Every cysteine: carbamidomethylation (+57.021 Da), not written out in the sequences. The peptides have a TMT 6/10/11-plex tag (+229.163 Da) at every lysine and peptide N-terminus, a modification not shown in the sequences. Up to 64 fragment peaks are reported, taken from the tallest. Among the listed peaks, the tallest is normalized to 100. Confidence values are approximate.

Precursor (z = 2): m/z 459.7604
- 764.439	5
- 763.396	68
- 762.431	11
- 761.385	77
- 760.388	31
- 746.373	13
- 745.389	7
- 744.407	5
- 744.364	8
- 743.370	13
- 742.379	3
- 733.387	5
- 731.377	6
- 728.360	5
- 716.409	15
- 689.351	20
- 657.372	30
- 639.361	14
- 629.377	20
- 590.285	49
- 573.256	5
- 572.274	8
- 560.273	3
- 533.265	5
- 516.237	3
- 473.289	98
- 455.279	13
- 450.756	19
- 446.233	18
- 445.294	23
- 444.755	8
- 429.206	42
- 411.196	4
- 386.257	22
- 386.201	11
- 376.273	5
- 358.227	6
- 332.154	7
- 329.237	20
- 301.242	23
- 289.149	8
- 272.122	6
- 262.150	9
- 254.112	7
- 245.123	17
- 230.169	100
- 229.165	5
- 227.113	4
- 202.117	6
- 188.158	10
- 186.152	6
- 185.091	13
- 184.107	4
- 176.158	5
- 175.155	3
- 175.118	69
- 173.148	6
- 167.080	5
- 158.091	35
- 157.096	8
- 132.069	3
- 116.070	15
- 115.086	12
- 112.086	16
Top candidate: VGSPSSR - 98%
Molecular formula: C35[13C]4H68N11[15N]O13
Calculated mass: 917.5133 Da
Precursor error: -7.7 ppm
Intensity explained: 65%
Bonds covered: 5 of 6
Neutral mass: 917.506 Da
Order not fixed by the main ion series: P4-S5
Ions assigned:
| m/z | ion |
|---|---|
| 112.086 | imm(R-NH3) |
| 157.096 | int. SP-CO |
| 158.091 | y(1)-NH3 |
| 167.080 | int. SP-H2O |
| 175.118 | y(1) |
| 185.091 | int. SP |
| 230.169 | whole tag |
| 245.123 | y(2)-NH3 |
| 254.112 | int. SPS-H2O |
| 262.150 | y(2) |
| 272.122 | int. SPS |
| 301.242 | a(1) |
| 329.237 | b(1) |
| 332.154 | y(3)-NH3 |
| 386.257 | b(2) |
| 429.206 | y(4)-NH3 |
| 445.294 | a(3) |
| 446.233 | y(4) |
| 450.756 | prec-H2O^2 |
| 455.279 | b(3)-H2O |
| 473.289 | b(3) |
| 516.237 | y(5)-NH3 |
| 533.265 | y(5) |
| 572.274 | y(6)-H2O |
| 573.256 | y(6)-NH3 |
| 590.285 | y(6) |
| 629.377 | a(5) |
| 639.361 | b(5)-H2O |
| 657.372 | b(5) |
| 716.409 | a(6) |
| 744.407 | b(6) |

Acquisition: Protease for the digest: trypsin. The technique used to fragment the peptides was HCD.